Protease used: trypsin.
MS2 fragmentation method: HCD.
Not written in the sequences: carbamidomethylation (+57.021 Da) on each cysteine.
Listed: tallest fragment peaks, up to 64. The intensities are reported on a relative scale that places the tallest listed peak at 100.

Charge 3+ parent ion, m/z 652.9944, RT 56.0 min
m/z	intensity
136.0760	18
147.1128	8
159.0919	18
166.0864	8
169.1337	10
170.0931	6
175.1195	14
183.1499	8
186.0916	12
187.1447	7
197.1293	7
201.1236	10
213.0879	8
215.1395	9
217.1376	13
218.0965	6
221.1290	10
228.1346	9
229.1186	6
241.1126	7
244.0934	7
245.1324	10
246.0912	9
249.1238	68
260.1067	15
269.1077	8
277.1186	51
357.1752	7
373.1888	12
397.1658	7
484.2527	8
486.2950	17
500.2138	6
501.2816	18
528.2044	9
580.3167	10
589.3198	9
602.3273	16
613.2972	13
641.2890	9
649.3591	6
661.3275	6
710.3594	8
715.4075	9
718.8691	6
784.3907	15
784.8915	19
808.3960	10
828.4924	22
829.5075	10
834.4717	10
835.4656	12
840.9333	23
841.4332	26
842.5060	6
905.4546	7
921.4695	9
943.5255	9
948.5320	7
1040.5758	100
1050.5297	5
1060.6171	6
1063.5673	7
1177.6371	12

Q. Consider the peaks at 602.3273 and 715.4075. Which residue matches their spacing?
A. The two peaks differ by 113.0802; this matches leucine or isoleucine (L/I), residue mass 113.0841.

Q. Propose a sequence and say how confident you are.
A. FEIMQMHPDIITPQTR (99%)

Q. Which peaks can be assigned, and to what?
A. 175.1195 = y(1) | 501.2816 = y(4) | 602.3273 = y(5) | 715.4075 = y(6) | 828.4924 = y(7) | 943.5255 = y(8) | 1040.5758 = y(9) | 1177.6371 = y(10) | 589.3198 = y(10)++ | 718.8691 = y(12)++ | 784.3907 = y(13)++ | 840.9333 = y(14)++ | 905.4546 = y(15)++ | 277.1186 = b(2) | 484.2527 = y(4)-NH3 | 580.3167 = y(10)-H2O++ | 710.3594 = y(12)-NH3++ | 249.1238 = a(2) | 187.1447 = internal-IT-CO | 197.1293 = internal-IT-H2O | 201.1236 = internal-DI-CO | 213.0879 = internal-PD | 215.1395 = internal-IT | 217.1376 = internal-IM-CO | 229.1186 = internal-DI | 241.1126 = internal-MH-CO | 245.1324 = internal-IM | 260.1067 = internal-MQ | 269.1077 = internal-MH | 373.1888 = internal-IMQ | 397.1658 = internal-QMH | 528.2044 = internal-MQMH | 784.8915 = y(13)++ isotope | 841.4332 = y(14)++ isotope

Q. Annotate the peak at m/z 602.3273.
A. The annotation at m/z 602.3273 is y(5), which stands for the last 5 residues (TPQTR), charge 1+.

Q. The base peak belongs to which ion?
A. The annotation at m/z 1040.5758 is y(9), which stands for the last 9 residues (PDIITPQTR), charge 1+.